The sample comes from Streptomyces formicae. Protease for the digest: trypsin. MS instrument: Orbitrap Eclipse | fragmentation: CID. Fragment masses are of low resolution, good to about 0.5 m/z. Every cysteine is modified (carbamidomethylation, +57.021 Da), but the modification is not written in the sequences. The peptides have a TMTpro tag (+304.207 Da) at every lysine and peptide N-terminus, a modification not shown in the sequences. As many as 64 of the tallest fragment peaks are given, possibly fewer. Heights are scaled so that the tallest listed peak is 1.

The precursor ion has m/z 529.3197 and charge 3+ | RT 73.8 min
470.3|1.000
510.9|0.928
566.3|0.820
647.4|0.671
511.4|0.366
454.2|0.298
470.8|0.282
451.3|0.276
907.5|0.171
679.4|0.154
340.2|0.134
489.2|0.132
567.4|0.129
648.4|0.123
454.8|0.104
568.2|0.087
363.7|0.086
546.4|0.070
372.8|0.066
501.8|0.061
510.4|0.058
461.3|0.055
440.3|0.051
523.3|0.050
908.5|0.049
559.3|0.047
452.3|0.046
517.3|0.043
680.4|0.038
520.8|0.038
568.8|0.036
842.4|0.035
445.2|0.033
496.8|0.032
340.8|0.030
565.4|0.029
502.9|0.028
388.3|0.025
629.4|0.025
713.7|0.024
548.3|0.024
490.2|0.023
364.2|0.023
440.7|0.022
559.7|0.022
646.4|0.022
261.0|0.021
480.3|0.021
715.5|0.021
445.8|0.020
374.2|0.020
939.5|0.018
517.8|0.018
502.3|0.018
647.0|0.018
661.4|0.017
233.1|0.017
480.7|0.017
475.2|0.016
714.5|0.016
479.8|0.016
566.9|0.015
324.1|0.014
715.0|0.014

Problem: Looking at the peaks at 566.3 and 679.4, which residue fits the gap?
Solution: The observed gap, 113.1, agrees with the residue mass of leucine or isoleucine (L/I), 113.1.

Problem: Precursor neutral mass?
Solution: The calculation (m/z − 1.00728) × 3 returns 1584.937 Da.

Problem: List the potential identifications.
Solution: AGLTPYLDK
Estimated confidence: 0.99
Lower-ranked matches: none

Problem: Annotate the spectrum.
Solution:
451.3 → y1
566.3 → y2
679.4 → y3
340.2 → y3^2+
842.4 → y4
939.5 → y5
470.3 → y5^2+
520.8 → y6^2+
546.4 → b3
647.4 → b4
372.8 → b5^2+
907.5 → b6
454.2 → b6^2+
510.9 → b7^2+
548.3 → y2-H2O
629.4 → b4-H2O
363.7 → b5-H2O^2+
452.3 → y1 iso1
648.4 → b4 iso1
680.4 → y3 iso1
908.5 → b6 iso1